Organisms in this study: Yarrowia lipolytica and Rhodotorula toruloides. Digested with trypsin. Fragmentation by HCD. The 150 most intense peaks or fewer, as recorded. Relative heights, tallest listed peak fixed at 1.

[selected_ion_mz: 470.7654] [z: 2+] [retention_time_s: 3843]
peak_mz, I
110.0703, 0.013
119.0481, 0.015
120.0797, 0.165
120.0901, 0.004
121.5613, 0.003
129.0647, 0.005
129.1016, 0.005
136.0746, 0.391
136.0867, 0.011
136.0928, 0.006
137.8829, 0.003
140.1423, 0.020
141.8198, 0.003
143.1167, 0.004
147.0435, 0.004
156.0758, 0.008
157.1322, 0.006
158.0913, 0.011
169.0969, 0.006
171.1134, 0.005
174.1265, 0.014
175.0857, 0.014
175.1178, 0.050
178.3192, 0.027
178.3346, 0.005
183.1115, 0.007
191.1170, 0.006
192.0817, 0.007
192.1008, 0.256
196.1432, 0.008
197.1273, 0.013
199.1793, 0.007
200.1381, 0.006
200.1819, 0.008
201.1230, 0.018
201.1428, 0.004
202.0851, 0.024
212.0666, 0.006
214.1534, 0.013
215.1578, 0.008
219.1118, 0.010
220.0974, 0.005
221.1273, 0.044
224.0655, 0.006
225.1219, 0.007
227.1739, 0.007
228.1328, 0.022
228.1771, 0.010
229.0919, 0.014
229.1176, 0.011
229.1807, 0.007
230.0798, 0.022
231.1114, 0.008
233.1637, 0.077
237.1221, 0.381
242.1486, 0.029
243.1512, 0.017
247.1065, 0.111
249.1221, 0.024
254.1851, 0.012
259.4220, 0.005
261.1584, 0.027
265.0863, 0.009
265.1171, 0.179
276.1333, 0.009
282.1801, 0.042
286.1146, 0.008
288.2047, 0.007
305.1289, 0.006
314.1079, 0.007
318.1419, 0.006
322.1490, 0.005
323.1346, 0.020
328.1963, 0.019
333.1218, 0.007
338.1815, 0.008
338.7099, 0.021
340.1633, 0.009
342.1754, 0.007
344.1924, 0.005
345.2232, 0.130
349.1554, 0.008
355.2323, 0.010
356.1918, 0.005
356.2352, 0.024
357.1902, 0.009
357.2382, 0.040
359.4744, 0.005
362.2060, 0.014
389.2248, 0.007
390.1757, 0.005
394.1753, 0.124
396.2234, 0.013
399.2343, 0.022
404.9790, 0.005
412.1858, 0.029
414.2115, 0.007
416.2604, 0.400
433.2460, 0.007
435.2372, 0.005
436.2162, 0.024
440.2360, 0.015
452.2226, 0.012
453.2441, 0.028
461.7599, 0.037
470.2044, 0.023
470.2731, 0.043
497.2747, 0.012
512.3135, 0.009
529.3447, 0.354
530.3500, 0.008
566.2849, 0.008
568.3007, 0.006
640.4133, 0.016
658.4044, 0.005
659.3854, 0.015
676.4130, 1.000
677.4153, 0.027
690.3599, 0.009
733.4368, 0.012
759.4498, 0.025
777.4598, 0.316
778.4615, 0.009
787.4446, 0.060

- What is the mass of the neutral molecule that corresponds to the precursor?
  939.516 Da, calculated as (m/z − 1.00728) × 2.

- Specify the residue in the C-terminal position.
  Arginine, written R.

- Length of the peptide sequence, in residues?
  It contains 8 residues.

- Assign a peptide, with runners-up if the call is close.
  1. YTFLAGLR	almost certain

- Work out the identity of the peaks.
  120.0797  immonium F
129.0647  internal-AG
136.0746  immonium Y
143.1167  internal-GL-CO
158.0913  y1-NH3
171.1134  internal-GL
175.1178  y1
221.1273  internal-TF-CO
231.1114  internal-TF-H2O
233.1637  internal-FL-CO
237.1221  a2
242.1486  internal-LAG
247.1065  b2-H2O
249.1221  internal-TF
261.1584  internal-FL
265.1171  b2
288.2047  y2
328.1963  y3-NH3
338.7099  y6++
345.2232  y3
355.2323  internal-LAGL
362.2060  internal-TFL
394.1753  b3-H2O
399.2343  y4-NH3
412.1858  b3
416.2604  y4
433.2460  internal-TFLA
461.7599  parent-H2O++
512.3135  y5-NH3
529.3447  y5
530.3500  y5 isotope
659.3854  y6-NH3
676.4130  y6
677.4153  y6 isotope
759.4498  y7-H2O
777.4598  y7
778.4615  y7 isotope

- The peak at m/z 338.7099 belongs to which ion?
  m/z 338.7099 is due to y6++, that is, the last 6 residues (FLAGLR), charge 2+.

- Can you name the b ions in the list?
  b2 and b3.

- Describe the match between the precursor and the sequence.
  Against the calculated m/z of 470.7662, the error is -1.7 ppm.

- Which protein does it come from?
  Malic enzyme (AAT19DRAFT_12761, A0A2T0ACK8, Rhodotorula toruloides), residues 44 to 51 (not unique: other genes encoding it, 3).